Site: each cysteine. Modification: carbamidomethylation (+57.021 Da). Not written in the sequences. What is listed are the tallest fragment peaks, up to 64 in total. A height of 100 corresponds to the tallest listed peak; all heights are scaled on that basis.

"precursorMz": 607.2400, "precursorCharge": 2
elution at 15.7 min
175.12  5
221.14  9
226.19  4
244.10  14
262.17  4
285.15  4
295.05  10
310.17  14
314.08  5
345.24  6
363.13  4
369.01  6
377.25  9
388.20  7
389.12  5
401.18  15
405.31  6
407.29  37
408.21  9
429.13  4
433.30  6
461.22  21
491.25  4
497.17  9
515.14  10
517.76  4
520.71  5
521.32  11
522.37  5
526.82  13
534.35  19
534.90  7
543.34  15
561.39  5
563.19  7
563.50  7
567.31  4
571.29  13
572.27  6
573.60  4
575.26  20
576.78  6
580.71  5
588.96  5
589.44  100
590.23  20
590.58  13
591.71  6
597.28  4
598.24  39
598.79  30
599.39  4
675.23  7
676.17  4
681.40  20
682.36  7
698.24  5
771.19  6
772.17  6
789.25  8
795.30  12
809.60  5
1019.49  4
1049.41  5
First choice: ESDSNCNPYK (0.99)
Mods: only the fixed ones; Calculated mass: 1212.4717 Da; Bonds covered: 5 of 9; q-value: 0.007; Protein: Apple domain-containing protein (AB1Y20_009732, A0AB34K2C5); Protein positions: 143-152; Order not shown by the fragments: E1-S4, Y9-K10
Peaks accounted for: 310.17 (y2), 407.29 (y3), 521.32 (y4), 681.40 (y5), 795.30 (y6), 314.08 (b3-H2O), 401.18 (b4-H2O), 515.14 (b5-H2O), 675.23 (b6-H2O), 789.25 (b7-H2O), 1049.41 (b9-H2O), 598.24 (precursor-H2O++), 408.21 (y3 13C), 682.36 (y5 13C)

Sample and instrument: This one is from Prymnesium parvum. Proteolytic enzyme: trypsin. Precursors were fragmented using CID; instrument: Orbitrap Fusion. Fragments were measured at unit resolution, so match them within 0.5 m/z.